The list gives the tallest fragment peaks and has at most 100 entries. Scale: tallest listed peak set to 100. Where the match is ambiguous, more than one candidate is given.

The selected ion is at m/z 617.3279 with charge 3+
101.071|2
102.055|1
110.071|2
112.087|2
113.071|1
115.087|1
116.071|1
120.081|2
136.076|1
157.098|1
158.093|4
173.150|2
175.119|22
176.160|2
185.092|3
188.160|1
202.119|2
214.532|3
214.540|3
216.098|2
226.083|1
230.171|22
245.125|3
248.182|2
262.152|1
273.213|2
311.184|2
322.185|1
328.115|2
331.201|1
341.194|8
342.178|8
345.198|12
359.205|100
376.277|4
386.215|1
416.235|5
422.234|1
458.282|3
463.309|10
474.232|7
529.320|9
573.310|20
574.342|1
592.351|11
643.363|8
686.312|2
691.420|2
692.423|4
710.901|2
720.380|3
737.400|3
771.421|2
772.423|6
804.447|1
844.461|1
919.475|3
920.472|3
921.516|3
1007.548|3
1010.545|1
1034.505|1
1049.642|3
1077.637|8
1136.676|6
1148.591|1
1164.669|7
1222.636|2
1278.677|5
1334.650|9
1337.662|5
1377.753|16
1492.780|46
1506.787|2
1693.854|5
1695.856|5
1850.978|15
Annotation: 175.119 [y1 +R] | 262.152 [y2 +S] | 359.205 [y3 +P] | 474.232 [y4 +D] | 686.312 [y6 +PD] | 345.198 [b1 +(+229.16)-D] | 458.282 [b2 +L] | 573.310 [b3 +D] | 720.380 [b4 +F] | 1077.637 [b5 +K(+229.16)] | 1164.669 [b6 +S] | 158.093 [y1-NH3] | 245.125 [y2-NH3] | 341.194 [y3-H2O] | 342.178 [y3-NH3] | 1049.642 [a5] | 1136.676 [a6] | 157.098 [internal SP-CO] | 185.092 [internal SP] | 328.115 [internal PDD] | 112.087 [imm R-NH3] | 120.081 [imm F] | 230.171 [tag ion]
Suggested sequence: (+229.16)-DLDFK(+229.16)SPDDPSR
Confidence in the match: 99%
Molecular formula: C75[13C]8H130N18[15N]2O27 | Precursor error: -0.3 ppm | Cleavages seen: 10 of 11 | Taxon: Homo sapiens | Measured neutral mass: 1848.962 Da | Order taken from the database: P7-D8

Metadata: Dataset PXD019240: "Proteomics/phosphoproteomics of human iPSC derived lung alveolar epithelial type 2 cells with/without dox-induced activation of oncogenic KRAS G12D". The biological source of the sample is Homo sapiens. Sample details: strain: iPSC line with NKX2-1 GFP and SFTPC tdTomato reporters; material: iPSC-derived alveolar epithelial type 2 cells; genotype: doxycycline-inducible KRAS G12D in AAVS1; extract: whole proteome; tmt mix: doxycycline vs vehicle. The proteins underwent trypsin digestion. MS/MS acquired on Q Exactive HF-X. Fragment m/z values are singly charged equivalents where a charge could be assigned, and as recorded otherwise.